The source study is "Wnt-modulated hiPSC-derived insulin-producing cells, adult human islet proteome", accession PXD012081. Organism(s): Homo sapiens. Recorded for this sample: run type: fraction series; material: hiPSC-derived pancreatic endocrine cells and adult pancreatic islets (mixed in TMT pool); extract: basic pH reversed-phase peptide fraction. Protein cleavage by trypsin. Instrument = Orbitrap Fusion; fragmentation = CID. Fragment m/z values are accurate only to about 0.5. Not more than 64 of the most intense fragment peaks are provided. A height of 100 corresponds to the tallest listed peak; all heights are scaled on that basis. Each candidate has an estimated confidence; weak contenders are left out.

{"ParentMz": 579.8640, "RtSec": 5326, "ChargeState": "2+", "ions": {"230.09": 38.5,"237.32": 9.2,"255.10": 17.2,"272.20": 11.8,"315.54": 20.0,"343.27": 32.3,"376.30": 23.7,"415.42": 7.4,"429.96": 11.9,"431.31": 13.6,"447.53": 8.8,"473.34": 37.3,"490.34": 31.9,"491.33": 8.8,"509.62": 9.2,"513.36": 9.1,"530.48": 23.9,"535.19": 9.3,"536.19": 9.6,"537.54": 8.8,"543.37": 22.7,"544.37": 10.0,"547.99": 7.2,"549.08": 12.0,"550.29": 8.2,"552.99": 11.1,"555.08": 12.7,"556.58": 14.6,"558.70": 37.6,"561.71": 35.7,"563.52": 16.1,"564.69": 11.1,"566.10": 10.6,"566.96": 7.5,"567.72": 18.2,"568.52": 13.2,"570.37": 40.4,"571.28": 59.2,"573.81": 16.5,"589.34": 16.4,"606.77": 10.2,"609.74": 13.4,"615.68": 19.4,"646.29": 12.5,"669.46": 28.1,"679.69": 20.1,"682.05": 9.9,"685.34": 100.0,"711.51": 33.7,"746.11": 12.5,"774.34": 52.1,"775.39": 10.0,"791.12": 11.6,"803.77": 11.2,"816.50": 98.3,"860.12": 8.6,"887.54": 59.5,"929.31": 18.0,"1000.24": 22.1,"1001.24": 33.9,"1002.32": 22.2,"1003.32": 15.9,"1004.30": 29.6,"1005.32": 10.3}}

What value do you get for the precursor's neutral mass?
1157.713 Da, the result of (m/z minus 1.00728) times 2.

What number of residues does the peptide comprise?
Peptide length = 8 residues.

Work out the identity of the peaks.
| m/z | ion |
|---|---|
| 272.20 | y2 |
| 513.36 | y4 |
| 570.37 | y5 |
| 669.46 | y6 |
| 816.50 | y7 |
| 343.27 | b1 |
| 490.34 | b2 |
| 589.34 | b3 |
| 774.34 | b5 |
| 887.54 | b6 |
| 491.33 | b2+i |
| 775.39 | b5+i |

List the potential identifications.
(+229.16)-LFVGQIPR (prob. 99%)

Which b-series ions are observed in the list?
b1, b2, b3, b5 and b6.

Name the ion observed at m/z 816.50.
Ion y7 is the peak at m/z 816.50: the last 7 residues (FVGQIPR), charge 1+.

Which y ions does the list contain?
y2, y4, y5, y6 and y7.

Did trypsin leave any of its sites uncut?
Count: 0.